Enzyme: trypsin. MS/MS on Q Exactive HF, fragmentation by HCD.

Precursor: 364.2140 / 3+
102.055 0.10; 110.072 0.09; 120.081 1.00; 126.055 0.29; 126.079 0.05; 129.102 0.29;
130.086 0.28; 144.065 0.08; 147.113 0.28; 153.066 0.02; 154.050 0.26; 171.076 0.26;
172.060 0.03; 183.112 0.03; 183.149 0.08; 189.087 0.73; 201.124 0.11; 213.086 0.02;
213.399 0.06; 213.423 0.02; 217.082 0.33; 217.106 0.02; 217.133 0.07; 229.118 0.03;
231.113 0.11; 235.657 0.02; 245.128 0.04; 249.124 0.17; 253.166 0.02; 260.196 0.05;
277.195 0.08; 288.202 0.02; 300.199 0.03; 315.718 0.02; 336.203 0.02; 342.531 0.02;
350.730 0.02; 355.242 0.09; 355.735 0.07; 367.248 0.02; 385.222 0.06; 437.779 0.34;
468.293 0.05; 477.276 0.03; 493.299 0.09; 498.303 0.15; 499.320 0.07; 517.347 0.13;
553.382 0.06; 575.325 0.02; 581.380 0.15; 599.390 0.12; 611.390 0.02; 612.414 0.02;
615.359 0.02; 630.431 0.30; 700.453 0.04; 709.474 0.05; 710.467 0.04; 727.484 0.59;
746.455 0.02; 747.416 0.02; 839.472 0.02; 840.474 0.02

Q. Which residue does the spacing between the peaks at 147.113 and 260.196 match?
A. Measured gap 113.083 versus residue mass 113.084: a match to leucine or isoleucine (L/I).

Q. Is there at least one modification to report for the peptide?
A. None to report.

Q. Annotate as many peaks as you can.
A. y1 +K = 147.113 | y2 +L = 260.196 | y4 +RT = 517.347 | y5 +I = 630.431 | y5^2 = 315.718 | y6 +P = 727.484 | y7^2 +F = 437.779 | b2 +SE = 217.082 | y1-H2O = 129.102 | y1-NH3 = 130.086 | y5-H2O = 612.414 | y6-H2O = 709.474 | y6-H2O^2 = 355.242 | y6-NH3^2 = 355.735 | y8-H2O^2 = 493.299 | a2 = 189.087 | FP-CO internal = 217.133 | FP internal = 245.128 | PIR internal = 367.248 | PIRT internal = 468.293 | PIRTL internal = 581.380 | immonium E = 102.055 | immonium F = 120.081

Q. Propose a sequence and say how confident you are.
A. SEFPIRTLK (prob. 99%)

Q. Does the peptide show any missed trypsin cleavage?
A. 1 (after R6).

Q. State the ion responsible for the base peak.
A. Identity of m/z 120.081: immonium F - the immonium ion of phenylalanine.